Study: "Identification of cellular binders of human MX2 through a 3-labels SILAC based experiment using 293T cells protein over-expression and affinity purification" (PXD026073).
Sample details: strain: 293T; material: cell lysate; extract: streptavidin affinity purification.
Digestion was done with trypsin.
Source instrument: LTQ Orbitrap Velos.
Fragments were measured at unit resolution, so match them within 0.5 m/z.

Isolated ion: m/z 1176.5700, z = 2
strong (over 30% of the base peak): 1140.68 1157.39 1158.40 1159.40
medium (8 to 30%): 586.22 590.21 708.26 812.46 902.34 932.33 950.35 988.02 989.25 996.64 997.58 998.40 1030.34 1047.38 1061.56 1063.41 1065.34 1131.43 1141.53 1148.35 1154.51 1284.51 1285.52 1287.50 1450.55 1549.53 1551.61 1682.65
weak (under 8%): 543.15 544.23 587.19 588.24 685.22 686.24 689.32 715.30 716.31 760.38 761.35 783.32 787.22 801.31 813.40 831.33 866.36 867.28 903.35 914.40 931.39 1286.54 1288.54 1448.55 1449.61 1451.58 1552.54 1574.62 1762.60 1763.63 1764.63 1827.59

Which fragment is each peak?
y10-NH3 at 1157.39, b8 at 902.34, y11 at 1287.50, y4 at 590.21, y13 at 1551.61, y12 at 1450.55, b9 at 1065.34, b9-H2O at 1047.38, y14 at 1682.65, y13 iso1 at 1552.54, b8 iso1 at 903.35, b16 iso1 at 1763.63, b7-H2O at 783.32, y11 iso1 at 1288.54, y7 at 831.33, b16 at 1762.60, b7 at 801.31, y6 at 760.38, y12 iso1 at 1451.58, y5 at 689.32, b14-H2O at 1574.62

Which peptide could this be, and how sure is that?
ELDPTNMTYITNQAAVYFEK(+4) [very high, 99%]

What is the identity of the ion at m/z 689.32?
Peak m/z 689.32 -> y5: the last 5 residues (VYFEK), charge 1+.